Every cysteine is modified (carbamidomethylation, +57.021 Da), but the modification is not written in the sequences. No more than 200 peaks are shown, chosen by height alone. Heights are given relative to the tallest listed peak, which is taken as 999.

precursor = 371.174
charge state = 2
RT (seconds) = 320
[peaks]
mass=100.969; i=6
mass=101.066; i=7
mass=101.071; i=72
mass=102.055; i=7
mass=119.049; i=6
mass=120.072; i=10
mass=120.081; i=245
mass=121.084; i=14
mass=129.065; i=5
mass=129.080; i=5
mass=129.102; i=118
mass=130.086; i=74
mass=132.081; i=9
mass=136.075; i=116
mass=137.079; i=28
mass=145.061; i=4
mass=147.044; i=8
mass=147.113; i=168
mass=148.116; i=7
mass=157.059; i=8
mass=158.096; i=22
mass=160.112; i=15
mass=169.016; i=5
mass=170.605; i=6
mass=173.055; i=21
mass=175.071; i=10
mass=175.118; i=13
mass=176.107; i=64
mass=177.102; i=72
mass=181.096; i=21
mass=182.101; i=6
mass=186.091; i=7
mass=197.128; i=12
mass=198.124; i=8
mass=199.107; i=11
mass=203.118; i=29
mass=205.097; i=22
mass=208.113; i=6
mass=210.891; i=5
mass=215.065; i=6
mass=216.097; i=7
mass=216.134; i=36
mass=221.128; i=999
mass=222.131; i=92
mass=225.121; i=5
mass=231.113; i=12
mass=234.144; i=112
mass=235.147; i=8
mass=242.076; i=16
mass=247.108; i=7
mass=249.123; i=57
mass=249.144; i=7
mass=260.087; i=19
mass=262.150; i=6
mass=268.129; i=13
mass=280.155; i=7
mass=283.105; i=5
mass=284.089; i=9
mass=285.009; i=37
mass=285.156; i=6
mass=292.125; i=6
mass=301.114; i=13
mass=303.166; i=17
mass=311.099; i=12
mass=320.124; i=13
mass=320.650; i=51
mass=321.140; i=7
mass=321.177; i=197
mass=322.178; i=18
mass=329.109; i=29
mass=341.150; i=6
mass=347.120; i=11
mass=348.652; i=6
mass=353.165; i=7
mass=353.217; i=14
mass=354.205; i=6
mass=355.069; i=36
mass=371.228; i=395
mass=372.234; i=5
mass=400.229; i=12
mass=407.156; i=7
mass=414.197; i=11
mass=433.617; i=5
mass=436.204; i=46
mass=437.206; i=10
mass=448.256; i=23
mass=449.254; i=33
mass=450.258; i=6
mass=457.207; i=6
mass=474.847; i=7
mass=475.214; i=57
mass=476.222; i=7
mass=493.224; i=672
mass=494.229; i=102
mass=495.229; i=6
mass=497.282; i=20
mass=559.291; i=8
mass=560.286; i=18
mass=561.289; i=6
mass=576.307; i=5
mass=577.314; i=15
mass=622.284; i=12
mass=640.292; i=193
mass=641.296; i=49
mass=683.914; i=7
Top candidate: TFGDSSK
Certainty: 0.99
Chemical formula: C31H48N8O13
Monoisotopic mass: 740.3341 Da
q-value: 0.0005
Precursor neutral mass: 740.333 Da
Peak assignments: 120.081 is imm(F), 121.084 is imm(F) iso1, 129.102 is y1-18, 130.086 is y1-17, 145.061 is internal GD-28, 147.113 is y1, 148.116 is y1 iso1, 157.059 is internal SS-18, 173.055 is internal GD, 175.071 is internal SS, 177.102 is internal FG-28, 205.097 is internal FG, 216.134 is y2-18, 221.128 is a2, 222.131 is a2 iso1, 231.113 is b2-18, 234.144 is y2, 235.147 is y2 iso1, 242.076 is internal GDS-18, 249.123 is b2, 260.087 is internal GDS, 303.166 is y3-18, 320.124 is internal FGD, 320.650 is y6^2, 321.177 is y3, 322.178 is y3 iso1, 347.120 is internal GDSS, 407.156 is internal FGDS, 436.204 is y4, 437.206 is y4 iso1, 475.214 is y5-18, 493.224 is y5, 494.229 is y5 iso1, 495.229 is y5 iso2, 622.284 is y6-18, 640.292 is y6, 641.296 is y6 iso1

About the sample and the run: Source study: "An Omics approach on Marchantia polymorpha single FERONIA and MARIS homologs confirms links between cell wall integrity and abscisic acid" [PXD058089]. Species sampled: Marchantia polymorpha. The sample: run type: fraction series; material: thallus with rhizoids; pooled conditions: Tak-1, Tak-2, Mpfer-1, Mpmri-1; extract: strong cation exchange fractionation; fraction: SCX fraction 5. The proteins underwent trypsin digestion. How were the spectra acquired? On Q Exactive Plus, using HCD.